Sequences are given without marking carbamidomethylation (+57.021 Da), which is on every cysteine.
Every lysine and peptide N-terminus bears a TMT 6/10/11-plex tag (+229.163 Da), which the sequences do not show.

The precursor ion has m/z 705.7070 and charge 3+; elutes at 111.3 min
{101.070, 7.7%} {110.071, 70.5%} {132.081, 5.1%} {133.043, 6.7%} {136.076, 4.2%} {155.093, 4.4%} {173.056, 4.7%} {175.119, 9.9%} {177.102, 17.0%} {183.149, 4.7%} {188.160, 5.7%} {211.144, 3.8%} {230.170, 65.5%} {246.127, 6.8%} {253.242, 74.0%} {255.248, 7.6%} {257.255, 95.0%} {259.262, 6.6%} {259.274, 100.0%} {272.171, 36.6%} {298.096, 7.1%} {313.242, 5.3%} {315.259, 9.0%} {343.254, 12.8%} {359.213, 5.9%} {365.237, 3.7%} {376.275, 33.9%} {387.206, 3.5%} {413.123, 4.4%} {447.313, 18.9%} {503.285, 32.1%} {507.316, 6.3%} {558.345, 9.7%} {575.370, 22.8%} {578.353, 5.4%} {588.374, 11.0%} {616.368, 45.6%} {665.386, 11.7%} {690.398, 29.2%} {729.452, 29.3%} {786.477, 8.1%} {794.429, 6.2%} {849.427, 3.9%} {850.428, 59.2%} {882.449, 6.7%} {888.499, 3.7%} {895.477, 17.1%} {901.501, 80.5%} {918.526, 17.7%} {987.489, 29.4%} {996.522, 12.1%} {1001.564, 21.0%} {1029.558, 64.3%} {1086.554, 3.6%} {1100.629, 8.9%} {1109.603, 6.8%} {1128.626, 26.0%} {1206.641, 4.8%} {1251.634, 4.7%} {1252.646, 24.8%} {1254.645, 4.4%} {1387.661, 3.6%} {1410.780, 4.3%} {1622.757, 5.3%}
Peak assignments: 101.070 [Q immonium], 110.071 [H immonium], 133.043 [C(cam) immonium], 173.056 [GD internal], 230.170 [whole tag], 298.096 [HC internal], 315.259 [a(1)], 343.254 [b(1)], 376.275 [y(1)], 387.206 [CIL internal], 413.123 [HCD internal], 447.313 [y(2)], 503.285 [b(2)], 558.345 [y(3)-NH3], 575.370 [y(3)], 588.374 [a(3)], 616.368 [b(3)], 690.398 [y(4)], 729.452 [b(4)], 786.477 [b(5)], 850.428 [y(5)], 901.501 [b(6)], 987.489 [y(6)], 1001.564 [a(7)], 1029.558 [b(7)], 1086.554 [y(7)], 1100.629 [a(8)], 1128.626 [b(8)]
Matches:
* ICILGDQVHCDQAK 0.99
Monoisotopic mass: 2114.1018 Da; Mass error: -1.3 ppm; Intensity explained: 57%; Cleavages seen: 13 of 13; Protein match: Large ribosomal subunit protein uL1 (MGAL_10B054213, A0A8B6CGB4); Protein positions: 235-248

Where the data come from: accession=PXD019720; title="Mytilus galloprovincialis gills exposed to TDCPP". Sampled organism(s): Mytilus galloprovincialis. Gill proteins extracted in urea/thiourea/CHAPS, pooled (4 gills), acetone-precipitated, reduced, alkylated, trypsin-digested, TMT6plex-labelled, high-pH reversed-phase fractionated (8 fractions); nanoLC-MS/MS on an LTQ Orbitrap Elite. Sample conditions: run type: fraction series; material: gills; mixed conditions: control, solvent control (acetone) and TDCPP 10 µg/L at 7 and 28 days; extract: high pH reversed-phase peptide fraction; fraction: fraction 4. Proteolysis was carried out with trypsin. Spectrometer: LTQ Orbitrap Elite.